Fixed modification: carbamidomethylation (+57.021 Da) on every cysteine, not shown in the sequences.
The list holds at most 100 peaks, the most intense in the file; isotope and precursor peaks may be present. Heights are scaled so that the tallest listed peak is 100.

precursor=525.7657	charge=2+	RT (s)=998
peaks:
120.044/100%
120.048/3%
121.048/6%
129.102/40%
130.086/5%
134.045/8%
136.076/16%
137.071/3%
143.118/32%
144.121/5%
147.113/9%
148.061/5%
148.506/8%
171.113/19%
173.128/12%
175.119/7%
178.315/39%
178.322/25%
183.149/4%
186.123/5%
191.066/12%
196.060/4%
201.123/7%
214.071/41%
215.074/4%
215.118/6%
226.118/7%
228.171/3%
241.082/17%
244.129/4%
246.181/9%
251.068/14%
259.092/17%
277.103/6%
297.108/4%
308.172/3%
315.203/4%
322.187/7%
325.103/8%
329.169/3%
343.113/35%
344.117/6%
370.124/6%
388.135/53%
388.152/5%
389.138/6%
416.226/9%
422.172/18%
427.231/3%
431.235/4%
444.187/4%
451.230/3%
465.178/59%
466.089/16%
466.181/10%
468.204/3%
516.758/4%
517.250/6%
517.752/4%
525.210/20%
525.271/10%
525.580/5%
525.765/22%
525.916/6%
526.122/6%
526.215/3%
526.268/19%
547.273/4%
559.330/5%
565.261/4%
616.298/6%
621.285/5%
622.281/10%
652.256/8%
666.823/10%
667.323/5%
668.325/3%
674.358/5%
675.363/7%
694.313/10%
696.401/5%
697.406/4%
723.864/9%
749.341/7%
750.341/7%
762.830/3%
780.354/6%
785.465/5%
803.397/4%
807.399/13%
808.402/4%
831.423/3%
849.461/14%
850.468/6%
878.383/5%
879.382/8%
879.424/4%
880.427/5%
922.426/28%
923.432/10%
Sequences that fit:
  KDLNEEFR, 0.90
Matched intensity: 12%
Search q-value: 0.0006
Order not shown by the fragments: N4-E5
Peak labels:
y1 175.119
b2-H2O 226.118
b2 244.129
y2 322.187
y3 451.230
p-H2O^2 516.758
p-NH3^2 517.250
p-NH3^2 M+1 517.752
p^2 525.765
y5 694.313
y6 807.399
y6 M+1 808.402
y7 922.426
y7 M+1 923.432

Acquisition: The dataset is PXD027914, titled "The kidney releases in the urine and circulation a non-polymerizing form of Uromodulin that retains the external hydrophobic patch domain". Recorded for this sample: organism: Homo sapiens; method: Orbitrap Fusion Lumos, trypsin digest, EThcD. The protein sample was treated with trypsin for digestion. Fragmentation was carried out by HCD.